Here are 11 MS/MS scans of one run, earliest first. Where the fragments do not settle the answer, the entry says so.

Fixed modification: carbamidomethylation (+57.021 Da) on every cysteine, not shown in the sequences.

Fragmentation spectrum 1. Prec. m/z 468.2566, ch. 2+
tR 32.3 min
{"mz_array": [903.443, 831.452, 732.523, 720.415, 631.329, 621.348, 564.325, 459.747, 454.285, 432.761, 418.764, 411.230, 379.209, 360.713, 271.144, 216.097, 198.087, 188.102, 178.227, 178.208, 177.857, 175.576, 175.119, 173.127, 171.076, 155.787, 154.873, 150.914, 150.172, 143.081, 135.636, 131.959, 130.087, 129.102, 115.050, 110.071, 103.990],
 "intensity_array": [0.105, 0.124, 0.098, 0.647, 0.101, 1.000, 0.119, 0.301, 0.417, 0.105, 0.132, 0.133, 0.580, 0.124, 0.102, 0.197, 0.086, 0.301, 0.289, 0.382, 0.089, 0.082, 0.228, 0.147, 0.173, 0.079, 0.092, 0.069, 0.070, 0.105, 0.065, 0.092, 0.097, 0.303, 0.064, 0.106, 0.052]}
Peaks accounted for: [(175.119, "y1"), (379.209, "y3"), (621.348, "y4"), (720.415, "y5"), (360.713, "y5^2+"), (411.230, "y6^2+"), (216.097, "b2"), (198.087, "b2-H2O"), (188.102, "a2"), (459.747, "precursor-NH3^2+")]
Sequence: NTVK[GG]GFR
Est. probability: 99%
Modified residues: a diglycine remnant of ubiquitin on K4 | Matched intensity: 50% | Cleavages seen: 5 of 6

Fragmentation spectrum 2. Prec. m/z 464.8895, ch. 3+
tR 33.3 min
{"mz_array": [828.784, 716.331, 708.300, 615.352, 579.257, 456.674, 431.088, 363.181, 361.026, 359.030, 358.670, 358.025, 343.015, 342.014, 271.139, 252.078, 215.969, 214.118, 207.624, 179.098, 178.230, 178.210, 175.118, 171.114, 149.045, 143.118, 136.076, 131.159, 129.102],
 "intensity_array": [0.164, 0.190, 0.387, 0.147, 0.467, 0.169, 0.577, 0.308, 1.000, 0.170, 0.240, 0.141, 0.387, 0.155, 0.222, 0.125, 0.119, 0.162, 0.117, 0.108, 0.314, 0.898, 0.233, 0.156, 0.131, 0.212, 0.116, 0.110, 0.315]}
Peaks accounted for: [(175.118, "y1"), (363.181, "y3"), (579.257, "y5"), (708.300, "y6"), (171.114, "b2"), (143.118, "a2")]
Sequence: AVK[GG]NSAESEGMR
Est. probability: 90%
Modified residues: a diglycine remnant of ubiquitin on K3 | Matched intensity: 22% | Cleavages seen: 5 of 11

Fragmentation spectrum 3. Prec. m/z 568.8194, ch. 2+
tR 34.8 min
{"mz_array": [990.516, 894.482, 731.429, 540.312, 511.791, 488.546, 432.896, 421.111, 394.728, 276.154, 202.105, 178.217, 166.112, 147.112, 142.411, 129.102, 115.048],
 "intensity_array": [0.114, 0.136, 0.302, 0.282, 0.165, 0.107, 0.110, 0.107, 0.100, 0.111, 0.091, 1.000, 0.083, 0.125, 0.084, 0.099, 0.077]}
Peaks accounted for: [(147.112, "y1"), (276.154, "y2"), (731.429, "y6"), (894.482, "y7"), (990.516, "b7"), (129.102, "y1-H2O")]
Sequence: K[GG]YVDKLEK
Est. probability: 99%
Modified residues: a diglycine remnant of ubiquitin on K1 | Matched intensity: 29% | Cleavages seen: 4 of 7

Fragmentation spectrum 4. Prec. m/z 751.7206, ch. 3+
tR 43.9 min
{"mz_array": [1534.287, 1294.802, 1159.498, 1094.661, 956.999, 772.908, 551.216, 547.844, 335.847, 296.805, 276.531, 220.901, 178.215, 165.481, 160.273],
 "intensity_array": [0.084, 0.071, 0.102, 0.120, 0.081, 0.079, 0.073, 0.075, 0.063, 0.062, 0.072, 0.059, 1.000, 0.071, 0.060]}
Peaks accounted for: [(1094.661, "y8"), (547.844, "y8^2+"), (1159.498, "b10")]
Sequence: KNQDEESQEAPELLK[GG]RPK
Est. probability: 55%

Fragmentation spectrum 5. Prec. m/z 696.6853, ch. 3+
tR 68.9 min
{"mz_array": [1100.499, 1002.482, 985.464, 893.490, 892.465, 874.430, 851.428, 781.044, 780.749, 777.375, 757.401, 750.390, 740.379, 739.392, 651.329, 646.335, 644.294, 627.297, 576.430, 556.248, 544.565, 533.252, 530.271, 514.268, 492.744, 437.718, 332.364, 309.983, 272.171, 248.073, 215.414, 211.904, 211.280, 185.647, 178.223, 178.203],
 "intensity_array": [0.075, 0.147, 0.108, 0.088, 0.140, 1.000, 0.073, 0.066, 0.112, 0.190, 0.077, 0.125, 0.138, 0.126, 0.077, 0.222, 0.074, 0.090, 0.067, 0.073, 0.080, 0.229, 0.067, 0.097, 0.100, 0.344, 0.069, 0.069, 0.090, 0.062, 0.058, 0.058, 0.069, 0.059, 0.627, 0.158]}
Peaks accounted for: [(272.171, "y2"), (533.252, "y4"), (646.335, "y5"), (777.375, "y6"), (874.430, "y7"), (437.718, "y7^2+"), (1002.482, "y8"), (757.401, "b6"), (985.464, "y8-NH3"), (492.744, "y8-H2O^2+"), (1100.499, "y9-NH3"), (556.248, "b4-NH3"), (627.297, "b5-NH3"), (739.392, "b6-H2O"), (740.379, "b6-NH3")]
Sequence: QAMK[GG]AILTDQPMICTPR
Est. probability: 90%
Modified residues: a diglycine remnant of ubiquitin on K4 | Matched intensity: 57% | Cleavages seen: 7 of 16

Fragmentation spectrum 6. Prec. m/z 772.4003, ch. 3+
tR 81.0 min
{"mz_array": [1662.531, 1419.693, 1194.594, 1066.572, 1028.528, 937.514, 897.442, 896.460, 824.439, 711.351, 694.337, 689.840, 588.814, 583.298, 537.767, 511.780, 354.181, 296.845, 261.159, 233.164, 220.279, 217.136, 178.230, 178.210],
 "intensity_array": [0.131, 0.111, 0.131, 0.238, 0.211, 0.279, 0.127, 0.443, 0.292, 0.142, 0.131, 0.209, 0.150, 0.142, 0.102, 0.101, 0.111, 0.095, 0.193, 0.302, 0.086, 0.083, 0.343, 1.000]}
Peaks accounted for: [(583.298, "y4"), (711.351, "y5"), (824.439, "y6"), (937.514, "y7"), (1066.572, "y8"), (261.159, "b2"), (896.460, "b8"), (689.840, "b12^2+"), (588.814, "y9-H2O^2+"), (233.164, "a2")]
Sequence: FLAQLHGEPQQELLQCYLK
Est. probability: 90%
Modified residues: only the fixed ones | Matched intensity: 46% | Cleavages seen: 7 of 18

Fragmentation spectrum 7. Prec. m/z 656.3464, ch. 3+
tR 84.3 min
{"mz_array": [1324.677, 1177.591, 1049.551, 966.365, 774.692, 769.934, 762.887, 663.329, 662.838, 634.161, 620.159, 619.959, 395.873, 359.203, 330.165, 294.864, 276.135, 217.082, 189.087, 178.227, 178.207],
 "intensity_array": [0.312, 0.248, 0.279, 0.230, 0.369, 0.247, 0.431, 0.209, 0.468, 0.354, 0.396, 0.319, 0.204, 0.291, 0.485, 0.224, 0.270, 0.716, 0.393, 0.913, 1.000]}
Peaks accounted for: [(1049.551, "y8"), (1177.591, "y9"), (1324.677, "y10"), (662.838, "y10^2+"), (762.887, "y12^2+"), (217.082, "b2"), (330.165, "b3"), (189.087, "a2")]
Sequence: SELISIFQEAKQFGQK[GG]
Est. probability: 75%
Close rivals: SELISIFQEAK[GG]QFGQK, probability 15%
Too few site-determining ions to place the modification firmly.

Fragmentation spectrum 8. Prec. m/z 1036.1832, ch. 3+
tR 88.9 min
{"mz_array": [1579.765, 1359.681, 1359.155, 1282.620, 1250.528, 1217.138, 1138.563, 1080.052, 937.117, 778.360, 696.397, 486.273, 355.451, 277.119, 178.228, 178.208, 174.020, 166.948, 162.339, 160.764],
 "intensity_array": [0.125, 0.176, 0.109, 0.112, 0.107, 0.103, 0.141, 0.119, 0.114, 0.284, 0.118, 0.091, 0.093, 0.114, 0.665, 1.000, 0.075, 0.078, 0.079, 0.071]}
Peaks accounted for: [(778.360, "y7"), (1282.620, "y10"), (1080.052, "y20^2+"), (1359.155, "y25^2+"), (277.119, "b2")]
Sequence: EFLPTSWSPVGAGPTPSLYK[GG]VPCATAMK
Est. probability: 60%

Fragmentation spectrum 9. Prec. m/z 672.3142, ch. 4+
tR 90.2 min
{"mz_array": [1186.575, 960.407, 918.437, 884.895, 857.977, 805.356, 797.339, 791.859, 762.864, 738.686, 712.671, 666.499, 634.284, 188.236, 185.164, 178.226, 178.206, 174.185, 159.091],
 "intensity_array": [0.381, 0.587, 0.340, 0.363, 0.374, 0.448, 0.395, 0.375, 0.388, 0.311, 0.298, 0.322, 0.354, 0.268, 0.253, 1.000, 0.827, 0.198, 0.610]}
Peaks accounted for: [(634.284, "y5"), (797.339, "y6"), (960.407, "y7"), (1186.575, "y9"), (791.859, "y13^2+"), (884.895, "y14^2+"), (805.356, "b5"), (918.437, "b6"), (159.091, "imm W")]
Sequence: K[GG]NWFDLWSDGHLIYYDDQTR
Est. probability: 90%
Modified residues: a diglycine remnant of ubiquitin on K1 | Matched intensity: 48% | Cleavages seen: 7 of 19

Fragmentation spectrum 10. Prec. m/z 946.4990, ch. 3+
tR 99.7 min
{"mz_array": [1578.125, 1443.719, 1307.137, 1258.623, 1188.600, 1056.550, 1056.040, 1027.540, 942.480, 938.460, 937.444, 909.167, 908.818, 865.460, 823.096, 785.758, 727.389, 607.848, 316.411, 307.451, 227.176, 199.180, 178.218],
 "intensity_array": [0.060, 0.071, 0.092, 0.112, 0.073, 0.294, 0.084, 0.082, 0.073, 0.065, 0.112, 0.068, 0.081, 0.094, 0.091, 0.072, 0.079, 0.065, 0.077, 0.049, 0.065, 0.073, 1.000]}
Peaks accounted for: [(937.444, "y9"), (1258.623, "y12"), (942.480, "y19^2+"), (1027.540, "y21^2+"), (1056.040, "y22^2+"), (227.176, "b2"), (727.389, "b5"), (199.180, "a2")]
Sequence: LIEEK[GG]GAVDALAAALAHISGASSFEPR
Est. probability: 60%

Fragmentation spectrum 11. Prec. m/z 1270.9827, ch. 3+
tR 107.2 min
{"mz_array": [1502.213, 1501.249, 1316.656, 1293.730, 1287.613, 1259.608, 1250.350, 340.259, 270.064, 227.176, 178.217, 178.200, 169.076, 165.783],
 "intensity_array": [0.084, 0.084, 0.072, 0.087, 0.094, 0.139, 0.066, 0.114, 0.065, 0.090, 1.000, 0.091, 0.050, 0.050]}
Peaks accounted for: [(1287.613, "y11"), (1259.608, "y20^2+"), (1501.249, "y24^2+"), (227.176, "b2"), (340.259, "b3"), (1293.730, "b11")]
Sequence: ILLLQNDPCLLPEVCLLYNK[GG]GEALYGYCNLK
Est. probability: 60%

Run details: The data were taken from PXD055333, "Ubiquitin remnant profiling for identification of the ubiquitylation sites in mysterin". This one is from Homo sapiens. Experimental condition: strain: HEK293T; material: cells; genotype: mysterin RZ finger mutant (H4509A) overexpression; extract: K-ε-GG ubiquitin remnant peptide enrichment. The protein sample was treated with trypsin for digestion. Instrument used: Orbitrap Fusion Lumos. Fragmentation used: HCD.